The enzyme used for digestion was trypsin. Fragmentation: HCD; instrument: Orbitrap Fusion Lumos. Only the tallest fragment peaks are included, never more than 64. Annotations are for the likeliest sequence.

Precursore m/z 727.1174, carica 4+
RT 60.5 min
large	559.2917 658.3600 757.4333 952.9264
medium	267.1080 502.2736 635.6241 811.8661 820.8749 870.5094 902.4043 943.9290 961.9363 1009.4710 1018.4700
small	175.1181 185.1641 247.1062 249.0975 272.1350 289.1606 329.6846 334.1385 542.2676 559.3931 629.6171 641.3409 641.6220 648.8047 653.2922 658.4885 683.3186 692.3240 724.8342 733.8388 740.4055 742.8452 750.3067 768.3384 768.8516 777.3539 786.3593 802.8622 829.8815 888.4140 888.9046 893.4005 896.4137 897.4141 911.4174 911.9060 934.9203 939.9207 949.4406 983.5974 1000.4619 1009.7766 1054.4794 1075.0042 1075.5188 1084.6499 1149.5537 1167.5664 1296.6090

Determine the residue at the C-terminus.
Arginine (R)

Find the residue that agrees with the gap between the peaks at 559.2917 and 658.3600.
The step is 99.0683; valine (V) has residue mass 99.0684 and matches it.

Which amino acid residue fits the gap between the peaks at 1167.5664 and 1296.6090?
The interval measures 129.0426 and matches glutamate (E), residue mass 129.0426.

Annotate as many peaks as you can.
mz,ion
175.1181,y1 +R
289.1606,y2 +N
502.2736,y4 +NV
559.2917,y5 +G
658.3600,y6 +V
329.6846,y6²⁺
757.4333,y7 +V
870.5094,y8 +L
983.5974,y9 +L
1084.6499,y10 +T
267.1080,b2 +EH
653.2922,b6
896.4137,b8 +DK
1054.4794,b10 +AS
1167.5664,b11 +I
1296.6090,b12 +E
648.8047,b12²⁺
692.3240,b13²⁺ +S
742.8452,b14²⁺ +T
786.3593,b15²⁺ +S
829.8815,b16²⁺ +S
911.4174,b17²⁺ +Y
961.9363,b18²⁺ +T
641.6220,b18³⁺
1018.4700,b19²⁺ +L
1075.0042,b20²⁺ +L
272.1350,y2-NH3
542.2676,y5-NH3
641.3409,y6-NH3
740.4055,y7-NH3
249.0975,b2-H2O
750.3067,b7-H2O
949.4406,b9-H2O
1149.5537,b11-H2O
683.3186,b13-H2O²⁺
733.8388,b14-H2O²⁺
777.3539,b15-H2O²⁺
820.8749,b16-H2O²⁺
902.4043,b17-H2O²⁺
952.9264,b18-H2O²⁺
1009.4710,b19-H2O²⁺
897.4141,b8+i

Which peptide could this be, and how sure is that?
EHGESLDKASIESTSSYTLLVVGNVNR - confident

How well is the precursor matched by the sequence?
Referenced to the computed m/z of 727.1189, the error is -2.1 ppm.

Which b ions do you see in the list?
b2, b6, b8, b10, b11, b12, b13, b14, b15, b16, b17, b18, b19 and b20.

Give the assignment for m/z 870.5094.
Identity of m/z 870.5094: y8 - the last 8 residues (LVVGNVNR), charge 1+.

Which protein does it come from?
Titin (Ttn, A2ASS6), residues 23686 to 23712.